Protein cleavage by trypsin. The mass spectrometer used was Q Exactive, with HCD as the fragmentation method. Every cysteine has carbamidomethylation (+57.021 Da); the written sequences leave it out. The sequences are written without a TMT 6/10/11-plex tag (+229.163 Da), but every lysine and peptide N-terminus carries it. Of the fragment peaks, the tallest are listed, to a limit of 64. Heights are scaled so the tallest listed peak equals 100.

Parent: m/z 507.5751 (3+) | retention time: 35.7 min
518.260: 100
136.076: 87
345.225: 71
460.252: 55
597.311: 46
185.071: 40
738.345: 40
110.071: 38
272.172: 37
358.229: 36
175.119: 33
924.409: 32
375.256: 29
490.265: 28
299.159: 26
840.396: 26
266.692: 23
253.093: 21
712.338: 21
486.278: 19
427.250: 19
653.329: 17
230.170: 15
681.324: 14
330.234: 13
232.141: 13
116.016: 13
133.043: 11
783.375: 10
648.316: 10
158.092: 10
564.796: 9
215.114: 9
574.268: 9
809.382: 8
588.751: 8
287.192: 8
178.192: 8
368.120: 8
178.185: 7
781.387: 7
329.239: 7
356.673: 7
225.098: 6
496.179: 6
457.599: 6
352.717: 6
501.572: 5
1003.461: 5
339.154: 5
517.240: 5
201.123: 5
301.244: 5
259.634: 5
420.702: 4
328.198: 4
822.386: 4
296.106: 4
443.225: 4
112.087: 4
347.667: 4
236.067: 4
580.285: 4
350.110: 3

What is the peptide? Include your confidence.
GACYGADHDLGR [very high]

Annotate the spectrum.
175.119 is y1 | 232.141 is y2 | 345.225 is y3 | 460.252 is y4 | 597.311 is y5 | 299.159 is y5²⁺ | 712.338 is y6 | 356.673 is y6²⁺ | 783.375 is y7 | 840.396 is y8 | 420.702 is y8²⁺ | 1003.461 is y9 | 287.192 is b1 | 358.229 is b2 | 518.260 is b3 | 681.324 is b4 | 738.345 is b5 | 809.382 is b6 | 924.409 is b7 | 588.751 is b9²⁺ | 158.092 is y1-NH3 | 215.114 is y2-NH3 | 328.198 is y3-NH3 | 443.225 is y4-NH3 | 580.285 is y5-NH3 | 347.667 is y6-H2O²⁺ | 822.386 is y8-H2O | 330.234 is a2 | 490.265 is a3 | 653.329 is a4 | 781.387 is a6 | 501.572 is prec-H2O³⁺ | 225.098 is DH-CO internal | 253.093 is DH internal | 368.120 is DHD internal | 110.071 is imm(H) | 112.087 is imm(R-NH3) | 133.043 is imm(C(cam)) | 136.076 is imm(Y) | 230.170 is tag ion